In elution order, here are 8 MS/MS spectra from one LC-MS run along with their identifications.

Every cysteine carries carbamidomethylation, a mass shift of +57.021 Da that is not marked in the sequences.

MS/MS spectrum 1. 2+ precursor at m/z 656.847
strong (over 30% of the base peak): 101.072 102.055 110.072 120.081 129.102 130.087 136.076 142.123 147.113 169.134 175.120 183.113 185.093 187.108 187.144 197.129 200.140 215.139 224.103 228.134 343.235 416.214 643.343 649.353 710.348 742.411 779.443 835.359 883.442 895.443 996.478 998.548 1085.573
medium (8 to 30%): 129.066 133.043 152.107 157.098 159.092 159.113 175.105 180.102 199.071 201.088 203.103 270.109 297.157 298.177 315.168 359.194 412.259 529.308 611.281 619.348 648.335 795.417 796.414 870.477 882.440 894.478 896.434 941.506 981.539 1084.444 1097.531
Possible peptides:
1. AGVSGAQVNLGPDK: 99%
Molecular formula: C55H93N17O20; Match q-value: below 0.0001; Precursor neutral mass: 1311.679 Da
Identified fragments: y1 at 147.113, y3 at 359.194, y4 at 416.214, y5 at 529.308, y6 at 643.343, y7 at 742.411, y8 at 870.477, y9 at 941.506, y11 at 1085.573, b2 at 129.066, b3 at 228.134, b4 at 315.168, y1-H2O at 129.102, y1-NH3 at 130.087, b4-H2O at 297.157, a2 at 101.072, a3 at 200.140, prec-NH3++ at 648.335, internal-GPD at 270.109

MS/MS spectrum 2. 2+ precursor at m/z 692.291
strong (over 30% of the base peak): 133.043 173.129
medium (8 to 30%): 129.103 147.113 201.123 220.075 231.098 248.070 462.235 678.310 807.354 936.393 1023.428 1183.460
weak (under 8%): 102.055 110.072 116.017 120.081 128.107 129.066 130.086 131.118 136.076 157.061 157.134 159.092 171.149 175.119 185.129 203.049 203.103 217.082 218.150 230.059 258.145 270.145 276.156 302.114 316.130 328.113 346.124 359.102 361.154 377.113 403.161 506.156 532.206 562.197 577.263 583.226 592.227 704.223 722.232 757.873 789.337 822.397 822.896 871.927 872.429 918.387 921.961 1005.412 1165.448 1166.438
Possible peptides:
1. SLCSEETDWEK: 99%
Molecular formula: C57H86N14O24S; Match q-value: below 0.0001; Precursor neutral mass: 1382.567 Da
Identified fragments: y1 at 147.113, y2 at 276.156, y3 at 462.235, y4 at 577.263, y5 at 678.310, y6 at 807.354, y7 at 936.393, y8 at 1023.428, y9 at 1183.460, y9++ at 592.227, b2 at 201.123, b3 at 361.154, y1-H2O at 129.103, y1-NH3 at 130.086, y2-H2O at 258.145, y6-H2O at 789.337, y7-H2O at 918.387, y8-H2O at 1005.412, y9-H2O at 1165.448, y9-NH3 at 1166.438, y9-H2O++ at 583.226, a2 at 173.129, internal-ET-CO at 203.103, internal-SE at 217.082, internal-CS-CO at 220.075, internal-CS-H2O at 230.059, internal-ET at 231.098, internal-CS at 248.070, internal-DW at 302.114, internal-WE at 316.130, internal-SEE-H2O at 328.113, internal-SEE at 346.124, internal-CSE-H2O at 359.102, internal-CSE at 377.113, internal-TDW at 403.161, internal-CSEE at 506.156, internal-ETDW at 532.206, imm. E at 102.055, imm. C(cam) at 133.043, imm. W at 159.092

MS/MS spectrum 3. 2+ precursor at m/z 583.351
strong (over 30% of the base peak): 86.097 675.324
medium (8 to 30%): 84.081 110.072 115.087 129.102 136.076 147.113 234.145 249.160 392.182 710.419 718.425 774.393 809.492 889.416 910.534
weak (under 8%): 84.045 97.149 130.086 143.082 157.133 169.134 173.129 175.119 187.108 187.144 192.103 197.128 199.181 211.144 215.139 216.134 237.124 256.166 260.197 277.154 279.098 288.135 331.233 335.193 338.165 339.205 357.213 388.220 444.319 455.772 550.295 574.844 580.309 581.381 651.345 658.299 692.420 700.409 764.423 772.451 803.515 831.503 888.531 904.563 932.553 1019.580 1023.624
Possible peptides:
1. AAITVEHLAIK: 99%
Molecular formula: C53H92N14O15; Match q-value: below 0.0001; Precursor neutral mass: 1164.687 Da
Identified fragments: y1 at 147.113, y2 at 260.197, y3 at 331.233, y4 at 444.319, y5 at 581.381, y6 at 710.419, y7 at 809.492, y8 at 910.534, y8++ at 455.772, y9 at 1023.624, b2 at 143.082, b3 at 256.166, b4 at 357.213, b10 at 1019.580, y1-H2O at 129.102, y1-NH3 at 130.086, b4-H2O at 339.205, a2 at 115.087, prec-NH3++ at 574.844, internal-IT-CO at 187.144, internal-IT-H2O at 197.128, internal-IT at 215.139, imm. E-H2O at 84.045, imm. K-NH3 at 84.081, imm. L/I at 86.097, imm. H at 110.072
Probable second peptide in the scan: LYDVPANSMR/2 at m/z 583.29, with y1 at 175.119, b2 at 277.154, b3 at 392.182, y6 at 675.324, y7 at 774.393, y8 at 889.416

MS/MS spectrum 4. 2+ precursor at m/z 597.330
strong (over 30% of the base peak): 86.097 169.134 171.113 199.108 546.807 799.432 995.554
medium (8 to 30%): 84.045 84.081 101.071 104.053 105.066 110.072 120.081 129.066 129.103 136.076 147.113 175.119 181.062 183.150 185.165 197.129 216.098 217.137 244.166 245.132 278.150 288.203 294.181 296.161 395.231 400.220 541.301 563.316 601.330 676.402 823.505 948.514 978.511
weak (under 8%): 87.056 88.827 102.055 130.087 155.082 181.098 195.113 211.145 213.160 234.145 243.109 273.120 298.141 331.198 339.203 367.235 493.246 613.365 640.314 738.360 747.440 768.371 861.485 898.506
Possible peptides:
1. TPPVPTPSEIR: 99%
Molecular formula: C53H88N14O17; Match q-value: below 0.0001; Precursor neutral mass: 1192.645 Da
Identified fragments: y1 at 175.119, y2 at 288.203, y5 at 601.330, y7 at 799.432, y7++ at 400.220, y8 at 898.506, y9 at 995.554, y10++ at 546.807, b2 at 199.108, b3 at 296.161, b4 at 395.231, b2-H2O at 181.098, b3-H2O at 278.150, a2 at 171.113, a4 at 367.235, internal-PV-CO at 169.134, internal-PP at 195.113, internal-PV at 197.129, internal-PPV at 294.181, imm. E-H2O at 84.045, imm. L/I at 86.097, imm. E at 102.055

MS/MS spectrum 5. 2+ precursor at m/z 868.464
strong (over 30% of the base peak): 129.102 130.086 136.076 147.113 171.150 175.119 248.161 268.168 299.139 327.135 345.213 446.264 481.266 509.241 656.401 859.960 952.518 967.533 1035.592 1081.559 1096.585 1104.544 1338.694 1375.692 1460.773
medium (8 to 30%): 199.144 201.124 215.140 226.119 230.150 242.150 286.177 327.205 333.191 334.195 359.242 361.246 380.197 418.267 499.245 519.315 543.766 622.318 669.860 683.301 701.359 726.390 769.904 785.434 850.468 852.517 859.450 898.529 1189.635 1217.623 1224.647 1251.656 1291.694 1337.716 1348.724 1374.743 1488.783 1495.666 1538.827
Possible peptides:
1. RDASASLSGTSALTGLTK: 90%
Molecular formula: C71H126N22O28; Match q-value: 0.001; Precursor neutral mass: 1734.913 Da
Identified fragments: y1 at 147.113, y2 at 248.161, y3 at 361.246, y4 at 418.267, y5 at 519.315, y9++ at 446.264, b7 at 701.359, b12 at 1104.544, b13 at 1217.623, b15 at 1375.692, b16 at 1488.783, y1-H2O at 129.102, y1-NH3 at 130.086, y2-H2O at 230.150, b12-H2O++ at 543.766, a16 at 1460.773, prec-H2O++ at 859.450, prec-NH3++ at 859.960, internal-ALT-H2O at 268.168, internal-ALT at 286.177

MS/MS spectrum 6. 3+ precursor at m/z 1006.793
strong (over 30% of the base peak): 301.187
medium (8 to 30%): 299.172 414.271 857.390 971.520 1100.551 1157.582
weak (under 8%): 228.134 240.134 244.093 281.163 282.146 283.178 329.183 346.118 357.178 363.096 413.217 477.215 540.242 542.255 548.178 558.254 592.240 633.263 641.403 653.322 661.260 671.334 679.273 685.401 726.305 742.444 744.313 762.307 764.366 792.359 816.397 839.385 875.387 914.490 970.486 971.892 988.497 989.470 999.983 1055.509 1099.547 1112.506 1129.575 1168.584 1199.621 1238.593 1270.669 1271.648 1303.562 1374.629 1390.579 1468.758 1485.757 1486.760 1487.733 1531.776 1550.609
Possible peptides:
1. NALNEEDMEKESCPTLGEGGDTGGLIPGK: 99%
Molecular formula: C123H200N34O50S2; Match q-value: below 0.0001; Precursor neutral mass: 3017.357 Da
Identified fragments: y3 at 301.187, y4 at 414.271, y7 at 641.403, y8 at 742.444, y10 at 914.490, y11 at 971.520, y12 at 1100.551, y13 at 1157.582, y14 at 1270.669, y16 at 1468.758, b3 at 299.172, b4 at 413.217, b5 at 542.255, b11 at 1303.562, b12 at 1390.579, b13 at 1550.609, y3-H2O at 283.178, b3-H2O at 281.163, b3-NH3 at 282.146, internal-LN at 228.134, internal-NE at 244.093, internal-TGGL at 329.183, internal-LNE at 357.178

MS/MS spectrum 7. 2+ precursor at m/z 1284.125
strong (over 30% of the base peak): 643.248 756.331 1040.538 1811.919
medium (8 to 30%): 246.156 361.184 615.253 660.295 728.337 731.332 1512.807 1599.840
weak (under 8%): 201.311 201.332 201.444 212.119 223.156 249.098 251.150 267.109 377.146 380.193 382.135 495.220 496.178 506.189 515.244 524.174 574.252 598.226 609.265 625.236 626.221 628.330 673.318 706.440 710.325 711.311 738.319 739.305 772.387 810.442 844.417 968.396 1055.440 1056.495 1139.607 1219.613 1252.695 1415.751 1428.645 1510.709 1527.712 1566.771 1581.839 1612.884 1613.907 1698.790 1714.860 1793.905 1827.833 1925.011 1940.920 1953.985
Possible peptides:
1. FNDEHIPDSPYLVPVIAPSDDAR: 99%
Molecular formula: C115H171N29O38; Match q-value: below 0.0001; Precursor neutral mass: 2566.235 Da
Identified fragments: y2 at 246.156, y3 at 361.184, y6 at 660.295, y7 at 731.332, y8 at 844.417, y10 at 1040.538, y11 at 1139.607, y12 at 1252.695, y13 at 1415.751, y14 at 1512.807, y15 at 1599.840, y16 at 1714.860, y17 at 1811.919, y18 at 1925.011, b3 at 377.146, b4 at 506.189, b5 at 643.248, b6 at 756.331, b9 at 1055.440, b12 at 1428.645, b13 at 1527.712, y15-H2O at 1581.839, y17-H2O at 1793.905, b5-H2O at 625.236, b5-NH3 at 626.221, b6-H2O at 738.319, b6-NH3 at 739.305, a5 at 615.253, a6 at 728.337, internal-HI-CO at 223.156, internal-EH-H2O at 249.098, internal-HI at 251.150, internal-EH at 267.109, internal-EHI at 380.193, internal-DEH at 382.135, internal-DEHI at 495.220, internal-NDEH at 496.178, internal-PDSPYL at 673.318

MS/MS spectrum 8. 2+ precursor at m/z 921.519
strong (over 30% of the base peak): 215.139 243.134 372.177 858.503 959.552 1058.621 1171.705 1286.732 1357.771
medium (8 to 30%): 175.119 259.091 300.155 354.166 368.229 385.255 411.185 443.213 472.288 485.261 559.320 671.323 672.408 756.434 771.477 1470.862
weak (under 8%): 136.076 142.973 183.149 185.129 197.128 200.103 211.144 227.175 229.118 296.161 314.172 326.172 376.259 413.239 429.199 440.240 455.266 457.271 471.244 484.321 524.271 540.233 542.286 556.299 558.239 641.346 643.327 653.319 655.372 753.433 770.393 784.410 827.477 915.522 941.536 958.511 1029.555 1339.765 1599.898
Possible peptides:
1. LEEIADLVTSVLSSPIR: 99%
Molecular formula: C81H140N20O28; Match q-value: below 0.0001; Precursor neutral mass: 1841.023 Da
Identified fragments: y1 at 175.119, y3 at 385.255, y4 at 472.288, y5 at 559.320, y6 at 672.408, y7 at 771.477, y8 at 858.503, y9 at 959.552, y10 at 1058.621, y11 at 1171.705, y12 at 1286.732, y13 at 1357.771, y14 at 1470.862, y15 at 1599.898, b2 at 243.134, b3 at 372.177, b4 at 485.261, b5 at 556.299, b6 at 671.323, b7 at 784.410, y3-NH3 at 368.229, y4-NH3 at 455.266, y6-NH3 at 655.372, y9-H2O at 941.536, y13-H2O at 1339.765, b3-H2O at 354.166, b6-H2O at 653.319, a2 at 215.139, a6 at 643.327, internal-PI-CO at 183.149, internal-IA at 185.129, internal-PI at 211.144, internal-DL at 229.118, internal-EE at 259.091, internal-EIA-H2O at 296.161, internal-IAD at 300.155, internal-EIA at 314.172, internal-IADL at 413.239, internal-EIAD at 429.199, internal-EEIA at 443.213

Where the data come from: In terms of species, the sample is from Mus musculus. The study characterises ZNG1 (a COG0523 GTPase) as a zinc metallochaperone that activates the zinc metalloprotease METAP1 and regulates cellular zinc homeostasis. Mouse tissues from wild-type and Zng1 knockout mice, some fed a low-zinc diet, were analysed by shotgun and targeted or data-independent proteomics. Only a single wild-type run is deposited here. Sample details: genotype: wild type. The enzyme used for digestion was trypsin. Peptides were fragmented with HCD.